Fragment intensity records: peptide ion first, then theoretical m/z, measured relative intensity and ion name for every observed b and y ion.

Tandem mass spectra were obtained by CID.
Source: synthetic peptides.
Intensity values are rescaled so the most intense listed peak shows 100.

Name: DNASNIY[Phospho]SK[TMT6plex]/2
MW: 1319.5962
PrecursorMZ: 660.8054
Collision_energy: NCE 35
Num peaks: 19
230.077 8 b2
301.114 7 b3
376.276 13 y1
388.146 5 b4
410.214 3 y4²⁺
463.308 32 y2
467.236 12 y5²⁺
502.189 7 b5
510.752 15 y6²⁺
546.270 13 y7²⁺
603.292 6 y8²⁺
615.273 33 b6
706.337 100 y3
819.422 27 y4
858.303 7 b7
933.464 20 y5
945.335 3 b8
1020.496 12 y6
1091.534 1 y7

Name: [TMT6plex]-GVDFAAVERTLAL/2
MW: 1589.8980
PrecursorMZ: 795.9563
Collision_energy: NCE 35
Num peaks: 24
287.192 7 b1
351.711 2 y6²⁺
386.260 12 b2
401.245 2 y7²⁺
501.287 99 b3
573.372 23 y5
587.825 22 b9²⁺
603.330 1 y11²⁺
638.348 8 b10²⁺
648.355 14 b4
694.890 39 b11²⁺
702.414 20 y6
719.393 25 b5
730.409 76 b12²⁺
790.430 2 b6
801.483 3 y7
872.520 12 y8
889.498 33 b7
943.557 11 y9
1018.541 23 b8
1090.625 100 y10
1174.642 1 b9
1205.652 12 y11
1304.721 5 y12

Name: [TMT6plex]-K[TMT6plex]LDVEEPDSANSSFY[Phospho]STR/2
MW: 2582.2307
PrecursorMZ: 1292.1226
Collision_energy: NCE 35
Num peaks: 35
587.428 17 b1
606.228 2 y4
700.512 9 b2
753.297 2 y5
771.924 2 b10²⁺
815.539 100 b3
840.329 4 y6
872.462 2 b12²⁺
884.857 1 y15²⁺
914.608 16 b4
915.978 8 b13²⁺
927.361 9 y7
989.512 2 b14²⁺
998.912 1 y17²⁺
1041.404 8 y8
1043.650 40 b5
1111.027 3 b15²⁺
1112.441 5 y9
1154.543 3 b16²⁺
1172.693 67 b6
1199.473 78 y10
1205.067 6 b17²⁺
1269.745 3 b7
1314.500 12 y11
1384.772 87 b8
1411.553 40 y12
1471.804 3 b9
1540.595 1 y13
1542.842 5 b10
1656.885 8 b11
1743.917 2 b12
1768.706 30 y15
1883.733 3 y16
1978.017 1 b14
1996.817 3 y17

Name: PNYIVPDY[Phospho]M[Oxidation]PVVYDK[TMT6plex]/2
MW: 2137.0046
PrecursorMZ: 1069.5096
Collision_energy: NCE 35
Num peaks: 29
375.166 21 b3
376.276 18 y1
488.250 17 b4
491.303 3 y2
587.319 37 b5
654.366 14 y3
684.372 2 b6
727.827 2 y9²⁺
753.434 9 y4
776.354 22 y10²⁺
799.398 4 b7
825.888 30 y11²⁺
852.503 1 y5
882.430 3 y12²⁺
949.556 19 y6
963.962 3 y13²⁺
1020.983 37 y14²⁺
1042.428 8 b8
1096.591 4 y7
1189.464 6 b9
1339.621 7 y8
1385.585 4 b11
1454.648 8 y9
1484.653 4 b12
1551.700 100 y10
1647.716 2 b13
1650.769 21 y11
1762.743 3 b14
1763.853 4 y12

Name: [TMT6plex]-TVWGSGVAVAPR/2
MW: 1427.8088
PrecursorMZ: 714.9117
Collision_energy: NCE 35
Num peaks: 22
272.172 11 y2
331.218 46 b1
343.209 10 y3
378.722 2 y8²⁺
430.286 53 b2
442.277 6 y4
513.314 28 y5
612.383 4 y6
616.366 32 b3
669.404 14 y7
673.387 21 b4
756.436 13 y8
760.419 9 b5
813.458 64 y9
817.441 21 b6
916.509 28 b7
987.546 33 b8
999.537 100 y10
1086.615 33 b9
1098.605 51 y11
1157.652 33 b10
1254.704 7 b11

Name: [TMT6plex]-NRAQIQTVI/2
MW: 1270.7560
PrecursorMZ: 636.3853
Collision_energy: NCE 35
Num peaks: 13
344.213 2 b1
350.209 2 b4²⁺
406.751 3 b5²⁺
470.780 26 b6²⁺
500.314 3 b2
521.304 71 b7²⁺
570.838 100 b8²⁺
699.410 4 b4
812.494 8 b5
928.557 1 y8
940.553 10 b6
1041.600 8 b7
1140.669 2 b8

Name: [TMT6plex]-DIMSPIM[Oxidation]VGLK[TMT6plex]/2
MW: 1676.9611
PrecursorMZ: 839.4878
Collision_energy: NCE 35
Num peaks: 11
345.197 50 b1
376.276 50 y1
458.281 50 b2
546.381 75 y3
589.322 75 b3
645.450 25 y4
676.354 100 b4
886.491 25 b6
1002.622 75 y7
1089.654 50 y8
1220.694 25 y9

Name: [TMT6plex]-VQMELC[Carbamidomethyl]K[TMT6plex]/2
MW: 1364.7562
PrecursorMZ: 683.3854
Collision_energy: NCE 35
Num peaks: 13
329.239 65 b1
376.276 41 y1
457.297 71 b2
519.270 3 y6²⁺
536.306 68 y2
588.338 36 b3
649.390 89 y3
717.380 94 b4
778.433 60 y4
830.464 46 b5
909.474 76 y5
990.495 24 b6
1037.532 100 y6

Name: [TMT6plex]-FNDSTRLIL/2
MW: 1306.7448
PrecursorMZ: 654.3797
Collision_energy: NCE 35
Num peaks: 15
245.186 1 y2
377.239 6 b1
466.264 2 y8²⁺
475.748 41 b6²⁺
491.282 6 b2
514.371 3 y4
532.290 27 b7²⁺
588.832 48 b8²⁺
606.308 100 b3
615.419 4 y5
693.341 7 b4
702.451 88 y6
794.388 5 b5
817.478 4 y7
931.521 11 y8

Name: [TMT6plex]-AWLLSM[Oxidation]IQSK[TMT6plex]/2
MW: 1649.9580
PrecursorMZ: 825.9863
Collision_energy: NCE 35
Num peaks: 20
301.207 23 b1
376.276 48 y1
463.308 39 y2
487.287 49 b2
526.305 2 y7²⁺
591.366 54 y3
600.371 77 b3
675.886 7 y9²⁺
704.450 45 y4
713.455 100 b4
800.487 34 b5
851.486 11 y5
938.518 59 y6
947.522 29 b6
1051.602 49 y7
1060.606 28 b7
1164.686 23 y8
1188.665 17 b8
1275.697 20 b9
1350.765 29 y9

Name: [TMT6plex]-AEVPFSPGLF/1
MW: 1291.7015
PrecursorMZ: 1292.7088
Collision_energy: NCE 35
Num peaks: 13
430.250 43 b2
433.245 10 y4
520.277 4 y5
529.318 78 b3
626.371 7 b4
764.398 28 y7
773.440 35 b5
860.472 100 b6
863.466 8 y8
957.524 2 b7
992.509 1 y9
1014.546 15 b8
1127.630 70 b9

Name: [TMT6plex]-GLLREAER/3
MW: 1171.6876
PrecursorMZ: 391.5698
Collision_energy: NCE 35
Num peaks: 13
175.119 41 y1
287.192 4 b1
304.162 3 y2
330.675 1 y5²⁺
335.234 17 b4²⁺
375.199 11 y3
399.755 6 b5²⁺
400.276 22 b2
435.274 16 b6²⁺
443.759 1 y7²⁺
499.795 100 b7²⁺
504.241 15 y4
513.360 11 b3